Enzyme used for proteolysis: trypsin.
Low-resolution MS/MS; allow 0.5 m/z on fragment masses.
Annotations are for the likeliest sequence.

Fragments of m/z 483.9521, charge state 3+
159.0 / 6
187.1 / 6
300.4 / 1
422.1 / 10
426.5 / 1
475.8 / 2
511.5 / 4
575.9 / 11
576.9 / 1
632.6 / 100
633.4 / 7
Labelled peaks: 511.5 (y10++), 575.9 (y11++), 632.6 (y12++), 422.1 (y12+++), 187.1 (b2), 159.0 (a2)
Proposed peptide: SVLEAVGVHNILAK
Est. probability: 0.90
Mods: none; Formula: C65H112N18O19; Precursor error: -0.4 ppm; Matched intensity: 92%; Bonds covered: 3 of 13; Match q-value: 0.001; Precursor neutral mass: 1448.834 Da; Order not fixed by the main ion series: S1-V2, A5-K14